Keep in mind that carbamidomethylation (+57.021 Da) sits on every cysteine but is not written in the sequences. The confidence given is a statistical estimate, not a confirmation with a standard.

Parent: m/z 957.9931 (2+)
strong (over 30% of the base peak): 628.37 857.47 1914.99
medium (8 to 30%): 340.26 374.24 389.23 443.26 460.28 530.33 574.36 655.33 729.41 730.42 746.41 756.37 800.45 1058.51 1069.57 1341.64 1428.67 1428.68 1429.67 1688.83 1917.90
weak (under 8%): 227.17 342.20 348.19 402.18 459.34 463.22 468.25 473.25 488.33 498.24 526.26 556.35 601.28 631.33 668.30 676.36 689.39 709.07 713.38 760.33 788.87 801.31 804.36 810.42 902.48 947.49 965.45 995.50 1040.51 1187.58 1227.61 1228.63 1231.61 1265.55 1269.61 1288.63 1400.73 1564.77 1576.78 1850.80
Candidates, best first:
1. LLLFSDGN(-17.03)SQGATPAAIEK (confidence 0.40)
2. LLLFSDGNSQ(-17.03)GATPAAIEK (confidence 0.35)
Same sequence; the site is what is uncertain.
Ion assignments, assuming the first:
628.37	y(6)
1914.99	p
857.47	y(9)
1688.83	y(17)
574.36	b(5)
460.28	y(4)
800.45	y(8)
729.41	y(7)
389.23	y(3)
340.26	b(3)
1341.64	y(14)
1429.67	y(15) iso1
1428.67	y(15)
746.41	b(7)
1058.51	b(10)
689.39	b(6)
227.17	b(2)
556.35	b(5)-H2O
1269.61	b(13)-H2O
463.22	LFSD internal
348.19	LFS internal
1040.51	b(10)-H2O

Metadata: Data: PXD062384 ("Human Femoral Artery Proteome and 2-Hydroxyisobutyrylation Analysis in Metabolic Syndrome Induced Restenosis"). The sample was prepared from Homo sapiens. Enzyme used for proteolysis: trypsin. Mass spectrometer: timsTOF Pro. Fragments with a clear isotope pattern were recalculated as singly charged ions.